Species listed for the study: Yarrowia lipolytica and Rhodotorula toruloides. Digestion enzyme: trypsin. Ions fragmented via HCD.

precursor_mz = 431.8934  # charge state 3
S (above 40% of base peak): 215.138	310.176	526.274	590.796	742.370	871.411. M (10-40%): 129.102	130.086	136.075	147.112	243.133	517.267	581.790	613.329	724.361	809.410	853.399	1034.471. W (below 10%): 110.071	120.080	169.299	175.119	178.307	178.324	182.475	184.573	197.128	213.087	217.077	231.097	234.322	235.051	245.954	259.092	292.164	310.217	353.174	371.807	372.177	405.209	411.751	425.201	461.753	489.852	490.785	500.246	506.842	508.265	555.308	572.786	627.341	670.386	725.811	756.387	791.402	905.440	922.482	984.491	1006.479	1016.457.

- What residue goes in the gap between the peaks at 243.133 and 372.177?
  A residue mass of 129.043, that of glutamate (E), matches the observed gap of 129.044.

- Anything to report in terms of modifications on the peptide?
  No, there is none to report.

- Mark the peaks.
  y(1) = 147.112, y(2) = 310.176, y(3) = 425.201, y(6) = 809.410, y(6)^2 = 405.209, y(7)^2 = 461.753, y(8)^2 = 526.274, y(9)^2 = 590.796, b(2) = 243.133, b(3) = 372.177, b(8) = 984.491, y(1)-H2O = 129.102, y(1)-NH3 = 130.086, y(2)-H2O = 292.164, y(6)-H2O = 791.402, y(8)-H2O^2 = 517.267, y(9)-H2O^2 = 581.790, a(2) = 215.138, EE-CO internal = 231.097, EE internal = 259.092, LRDD internal = 500.246, Y immonium = 136.075

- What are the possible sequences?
  LEEILRDDYK
Posterior probability: 99%

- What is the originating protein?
  DNA-directed RNA polymerase subunit (RHTO0S_03e08702g, A0A061AMJ1, Rhodotorula toruloides), residues 968 to 977; it is shared, with other genes numbering 3.

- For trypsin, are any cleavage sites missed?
  The number of missed sites is 1: after R6.